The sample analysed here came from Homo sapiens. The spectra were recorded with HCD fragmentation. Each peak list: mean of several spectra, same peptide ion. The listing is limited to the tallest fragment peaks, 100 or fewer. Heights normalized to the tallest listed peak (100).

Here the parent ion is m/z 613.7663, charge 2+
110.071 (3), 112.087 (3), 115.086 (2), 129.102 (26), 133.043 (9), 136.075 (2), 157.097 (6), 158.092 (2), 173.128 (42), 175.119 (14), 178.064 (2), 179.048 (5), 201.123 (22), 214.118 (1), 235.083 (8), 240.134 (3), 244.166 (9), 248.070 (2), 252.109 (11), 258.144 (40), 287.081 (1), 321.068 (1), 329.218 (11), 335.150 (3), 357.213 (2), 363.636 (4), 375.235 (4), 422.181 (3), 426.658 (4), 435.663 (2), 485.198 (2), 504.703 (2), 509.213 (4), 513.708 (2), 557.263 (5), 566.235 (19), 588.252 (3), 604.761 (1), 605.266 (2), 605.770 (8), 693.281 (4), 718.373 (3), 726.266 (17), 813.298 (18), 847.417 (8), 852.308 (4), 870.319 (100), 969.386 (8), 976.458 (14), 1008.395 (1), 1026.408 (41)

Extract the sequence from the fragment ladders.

The precursor has m/z 613.7663 and charge 2+, which gives a neutral mass of 1225.518 Da.

Here is the y series, read from the C-terminus and starting from water plus a proton (19.018):
y1 175.119: +156.101 = R
y? 335.150: +160.031 = maybe C + G; order not shown
y? 422.181: +87.031 = S
y? 509.213: +87.032 = S
y? 566.235: +57.022 = G
y? 726.266: +160.031 = maybe C + G; order not shown
y? 813.298: +87.032 = S
y? 870.319: +57.021 = G
y? 969.386: +99.067 = V
y? 1026.408: +57.022 = G
From: last y ion; to: whole peptide (MH+); difference: 200.12 = maybe L/I + S, or T + V; order not shown

Beginning at a proton (1.007), read the b ions from the N-terminus:
b2 201.123: +200.116 = maybe L/I + S, or T + V; order not shown
b3 258.144: +57.021 = G
b4 357.213: +99.069 = V

What the steps support is <gap 200.116>GVGS<gap 160.031>GSS<gap 160.031>R; they leave the rest open.

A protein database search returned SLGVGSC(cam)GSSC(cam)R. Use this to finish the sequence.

200.116 Da is SL, whose residues add up to 200.116.
160.031 Da is C(cam), whose residues add up to 160.031.
160.031 Da is C(cam), whose residues add up to 160.031.
The peptide's calculated mass is 1225.518 Da.

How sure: firm
Fragment ions: y8 at 870.319 | a2 at 173.128 | y10 at 1026.408 | b3 at 258.144 | int. GV-CO at 129.102 | b2 at 201.123 | y5 at 566.235 | y7 at 813.298 | y6 at 726.266 | y1 at 175.119 | a4 at 329.218 | imm C(cam) at 133.043 | y9 at 969.386 | int. GV at 157.097 | y8-H2O at 852.308 | y8-H2O^2 at 426.658 | y6^2 at 363.636 | y4 at 509.213 | imm R-NH3 at 112.087 | y3 at 422.181 | b3-H2O at 240.134 | y2 at 335.150 | y10-H2O^2 at 504.703 | y1-NH3 at 158.092 | y8^2 at 435.663 | b4 at 357.213 | y10^2 at 513.708 | int. SC(cam) at 248.070 | y9^2 at 485.198 | prec-H2O^2 at 604.761 | int. GVG at 214.118 | y10-H2O at 1008.395